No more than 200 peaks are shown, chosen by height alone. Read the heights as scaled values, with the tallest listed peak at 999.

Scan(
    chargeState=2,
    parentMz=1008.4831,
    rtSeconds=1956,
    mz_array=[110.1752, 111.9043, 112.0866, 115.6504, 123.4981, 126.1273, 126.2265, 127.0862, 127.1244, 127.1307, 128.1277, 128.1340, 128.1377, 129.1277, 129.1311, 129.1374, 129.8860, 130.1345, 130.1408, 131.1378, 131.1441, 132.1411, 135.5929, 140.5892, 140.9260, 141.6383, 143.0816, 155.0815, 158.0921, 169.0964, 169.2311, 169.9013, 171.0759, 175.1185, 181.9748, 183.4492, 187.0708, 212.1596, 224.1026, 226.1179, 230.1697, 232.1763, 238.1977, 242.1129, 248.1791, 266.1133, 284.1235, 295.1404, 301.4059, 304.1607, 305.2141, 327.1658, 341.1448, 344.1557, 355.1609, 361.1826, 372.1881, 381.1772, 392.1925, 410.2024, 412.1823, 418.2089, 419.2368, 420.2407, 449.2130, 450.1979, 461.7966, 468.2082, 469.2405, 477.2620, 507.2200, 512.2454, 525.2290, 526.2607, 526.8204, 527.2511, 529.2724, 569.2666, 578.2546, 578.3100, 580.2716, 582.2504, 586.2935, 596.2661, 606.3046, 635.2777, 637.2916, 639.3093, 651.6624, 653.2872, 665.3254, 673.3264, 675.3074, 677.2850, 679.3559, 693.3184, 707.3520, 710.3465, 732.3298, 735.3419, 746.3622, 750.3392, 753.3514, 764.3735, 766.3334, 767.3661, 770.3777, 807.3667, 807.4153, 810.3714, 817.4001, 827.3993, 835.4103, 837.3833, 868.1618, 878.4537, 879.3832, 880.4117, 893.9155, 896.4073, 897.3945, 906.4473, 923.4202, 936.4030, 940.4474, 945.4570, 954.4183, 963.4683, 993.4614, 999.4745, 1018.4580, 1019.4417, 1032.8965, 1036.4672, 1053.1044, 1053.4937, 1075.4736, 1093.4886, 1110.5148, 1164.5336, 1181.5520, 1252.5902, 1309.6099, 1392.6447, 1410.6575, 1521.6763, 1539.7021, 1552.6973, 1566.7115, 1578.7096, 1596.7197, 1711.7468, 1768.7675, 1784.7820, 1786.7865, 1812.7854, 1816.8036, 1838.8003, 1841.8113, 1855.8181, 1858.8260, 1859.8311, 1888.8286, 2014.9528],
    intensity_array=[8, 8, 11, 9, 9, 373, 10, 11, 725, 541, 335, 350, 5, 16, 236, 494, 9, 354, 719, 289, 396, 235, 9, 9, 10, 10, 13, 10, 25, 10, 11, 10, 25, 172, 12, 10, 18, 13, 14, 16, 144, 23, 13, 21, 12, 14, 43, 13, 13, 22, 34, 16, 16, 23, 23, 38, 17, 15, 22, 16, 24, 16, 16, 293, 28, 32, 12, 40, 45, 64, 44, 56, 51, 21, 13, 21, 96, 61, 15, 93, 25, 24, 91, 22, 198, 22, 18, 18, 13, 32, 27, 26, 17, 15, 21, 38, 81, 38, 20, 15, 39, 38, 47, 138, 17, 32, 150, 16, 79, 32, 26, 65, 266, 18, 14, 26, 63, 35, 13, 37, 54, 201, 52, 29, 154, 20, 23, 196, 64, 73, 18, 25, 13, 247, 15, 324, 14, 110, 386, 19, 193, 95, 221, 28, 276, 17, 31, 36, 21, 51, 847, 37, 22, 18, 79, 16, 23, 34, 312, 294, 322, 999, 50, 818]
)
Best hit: [TMTpro]-DGETGAAGP[Oxidation]P[Oxidation]GPSGPAGER (highly likely)
Calculated mass: 2014.9517 Da
Mass error: -0.0 ppm
Matched intensity: 71%
Source protein: Collagen alpha-1(II) chain (Col2a1, P28481)
Organism: Mus musculus
Observed mass: 2014.952 Da
Order not fixed by the main ion series: P15-A16
Peaks accounted for:
- imm. R-NH3, 112.0866
- reporter ion, 126.1273
- int. GP-CO, 127.0862
- reporter ion, 127.1244
- reporter ion, 127.1307
- reporter ion, 128.1277
- reporter ion, 128.1340
- reporter ion, 128.1377
- reporter ion, 129.1277
- reporter ion, 129.1311
- reporter ion, 129.1374
- reporter ion, 130.1345
- reporter ion, 130.1408
- reporter ion, 131.1378
- reporter ion, 131.1441
- reporter ion, 132.1411
- int. AA, 143.0816
- int. GP, 155.0815
- y1-NH3, 158.0921
- int. PA, 169.0964
- int. GP[Oxidation], 171.0759
- y1, 175.1185
- int. GE, 187.0708
- int. GPA, 226.1179
- int. AGP[Oxidation], 242.1129
- int. GP[Oxidation]P[Oxidation], 284.1235
- y2, 304.1607
- intact tag, 305.2141
- int. GP[Oxidation]P[Oxidation]G, 341.1448
- y3-NH3, 344.1557
- int. AGP[Oxidation]P[Oxidation], 355.1609
- y3, 361.1826
- int. P[Oxidation]P[Oxidation]GP, 381.1772
- int. PSGPA, 410.2024
- int. P[Oxidation]GPSG, 412.1823
- b1, 420.2407
- int. P[Oxidation]P[Oxidation]GPS, 468.2082
- b2, 477.2620
- y5-NH3, 512.2454
- int. P[Oxidation]P[Oxidation]GPSG, 525.2290
- y11++, 527.2511
- y5, 529.2724
- y6-NH3, 569.2666
- a3, 578.3100
- y6, 586.2935
- b3, 606.3046
- y7, 673.3264
- a4, 679.3559
- b4, 707.3520
- b5-H2O, 746.3622
- y8-NH3, 753.3514
- b5, 764.3735
- y8, 770.3777
- a6, 807.4153
- y9-NH3, 810.3714
- b6-H2O, 817.4001
- y9, 827.3993
- b6, 835.4103
- a7, 878.4537
- b7, 906.4473
- y10-NH3, 923.4202
- y10, 940.4474
- b8-H2O, 945.4570
- b8, 963.4683
- prec-H2O++, 999.4745
- y11-NH3, 1036.4672
- y11, 1053.4937
- y12-NH3, 1093.4886
- y12, 1110.5148
- y13-NH3, 1164.5336
- y13, 1181.5520
- y14, 1252.5902
- y15, 1309.6099
- y16-H2O, 1392.6447
- y16, 1410.6575
- y17, 1539.7021
- y18-H2O, 1578.7096
- y18, 1596.7197

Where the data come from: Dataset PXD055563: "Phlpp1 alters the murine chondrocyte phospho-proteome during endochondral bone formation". Organism of origin: Mus musculus. Digestion of the proteins employed trypsin. The spectra were recorded on Orbitrap Fusion Lumos.